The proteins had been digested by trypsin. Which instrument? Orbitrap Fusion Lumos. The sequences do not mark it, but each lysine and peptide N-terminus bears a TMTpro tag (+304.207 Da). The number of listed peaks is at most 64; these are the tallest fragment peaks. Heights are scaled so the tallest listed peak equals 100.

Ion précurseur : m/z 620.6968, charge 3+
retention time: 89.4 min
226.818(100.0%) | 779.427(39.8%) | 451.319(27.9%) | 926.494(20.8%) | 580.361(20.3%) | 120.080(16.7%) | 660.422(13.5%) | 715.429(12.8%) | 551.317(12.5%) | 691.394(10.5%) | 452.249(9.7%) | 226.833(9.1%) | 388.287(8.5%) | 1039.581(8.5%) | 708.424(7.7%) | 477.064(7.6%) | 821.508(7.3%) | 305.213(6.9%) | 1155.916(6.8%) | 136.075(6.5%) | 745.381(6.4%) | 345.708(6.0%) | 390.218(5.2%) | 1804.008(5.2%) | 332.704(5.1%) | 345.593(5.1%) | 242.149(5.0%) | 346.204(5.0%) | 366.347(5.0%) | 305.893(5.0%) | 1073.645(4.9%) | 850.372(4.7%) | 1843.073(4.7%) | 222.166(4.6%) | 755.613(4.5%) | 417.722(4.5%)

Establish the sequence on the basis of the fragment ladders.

Precursor at m/z 620.6968 and 3+, hence neutral mass 1859.069 Da.

Reading from the C-terminal end, the y series starts at water plus a proton (19.018):
y1 451.319: +432.301 = K(+304.21)
y2 580.361: +129.042 = E
y3 708.424: +128.063 = Q
y4 821.508: +113.084 = L/I
Going from the last y ion to the whole peptide (MH+): 1038.57 = residues not identified by this step

Series: b; read from: N-terminus; start: a proton (1.007):
b1 452.249: +451.242 = M(+15.99) with the terminal +304.21
b2 551.317: +99.068 = V
b4 779.427: +228.110 = maybe D + L/I, or E + V, or M + P; order not shown
b5 926.494: +147.067 = F
b6 1039.581: +113.087 = L/I

Together the steps give M(ox)V<gap 228.110>FLLQEK, with each open stretch written as its mass. Each L may be isoleucine.

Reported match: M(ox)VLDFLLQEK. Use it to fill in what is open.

Gap 228.110 -> LD (228.111)
The whole peptide comes to 1859.072 Da, against 1859.069 measured.

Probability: 99%
Fragment ions: b4 779.427 | y1 451.319 | b5 926.494 | y2 580.361 | F immonium 120.080 | b4-CH4SO 715.429 | b2 551.317 | y3-NH3 691.394 | b1 452.249 | b6 1039.581 | y3 708.424 | y4 821.508 | intact tag 305.213 | y3-H2O²⁺ 345.708 | int. LQ 242.149 | y3-NH3²⁺ 346.204